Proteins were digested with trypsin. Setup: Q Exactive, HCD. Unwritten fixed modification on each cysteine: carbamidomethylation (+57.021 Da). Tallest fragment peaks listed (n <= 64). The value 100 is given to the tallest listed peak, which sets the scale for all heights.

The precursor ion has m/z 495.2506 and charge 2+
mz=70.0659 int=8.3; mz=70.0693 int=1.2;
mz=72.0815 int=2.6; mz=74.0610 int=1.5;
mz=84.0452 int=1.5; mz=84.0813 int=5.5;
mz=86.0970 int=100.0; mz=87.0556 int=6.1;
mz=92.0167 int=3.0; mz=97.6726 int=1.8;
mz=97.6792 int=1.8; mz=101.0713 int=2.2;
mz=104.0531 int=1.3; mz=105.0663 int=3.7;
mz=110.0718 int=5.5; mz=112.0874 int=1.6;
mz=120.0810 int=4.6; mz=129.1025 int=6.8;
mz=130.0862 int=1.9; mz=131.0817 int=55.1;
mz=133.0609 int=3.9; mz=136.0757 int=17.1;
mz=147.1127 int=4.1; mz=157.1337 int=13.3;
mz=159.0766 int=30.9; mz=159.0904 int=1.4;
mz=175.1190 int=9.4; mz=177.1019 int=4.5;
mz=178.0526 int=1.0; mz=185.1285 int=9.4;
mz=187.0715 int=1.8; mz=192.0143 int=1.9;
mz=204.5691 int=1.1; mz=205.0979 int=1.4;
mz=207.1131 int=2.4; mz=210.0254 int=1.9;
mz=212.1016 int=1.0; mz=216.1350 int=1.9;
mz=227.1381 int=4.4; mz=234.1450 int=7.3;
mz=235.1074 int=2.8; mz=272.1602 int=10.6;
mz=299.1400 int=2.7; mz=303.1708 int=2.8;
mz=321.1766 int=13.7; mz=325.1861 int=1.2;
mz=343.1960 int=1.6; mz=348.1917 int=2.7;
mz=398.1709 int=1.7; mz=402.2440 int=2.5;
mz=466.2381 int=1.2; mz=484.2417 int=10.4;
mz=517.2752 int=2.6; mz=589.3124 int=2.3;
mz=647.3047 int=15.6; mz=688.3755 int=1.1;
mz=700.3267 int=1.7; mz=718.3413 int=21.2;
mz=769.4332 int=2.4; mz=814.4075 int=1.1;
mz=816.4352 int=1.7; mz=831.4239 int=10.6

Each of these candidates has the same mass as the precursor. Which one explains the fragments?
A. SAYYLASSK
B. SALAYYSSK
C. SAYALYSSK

B
In terms of matched b and y ions, the counts are 5 for A, 10 for B and 6 for C.

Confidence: 99%
Peak identities: 86.0970 immonium L/I; 131.0817 a2; 159.0766 b2; 718.3413 y6; 136.0757 immonium Y; 647.3047 y5; 321.1766 y3; 157.1337 internal-AL-CO; 831.4239 y7; 272.1602 b3; 484.2417 y4; 185.1285 internal-AL; 234.1450 y2; 129.1025 y1-H2O; 84.0813 immonium K-NH3; 147.1127 y1; 235.1074 internal-AY; 348.1917 internal-LAY; 207.1131 internal-AY-CO; 216.1350 y2-H2O; 130.0862 y1-NH3; 398.1709 internal-AYY; 700.3267 y6-H2O; 343.1960 b4; 325.1861 b4-H2O
Probable second peptide in the scan: GFLRDVQR/2 at m/z 495.78, with 175.1190 y1; 205.0979 b2; 402.2440 y3; 517.2752 y4; 589.3124 b5; 688.3755 b6; 816.4352 b7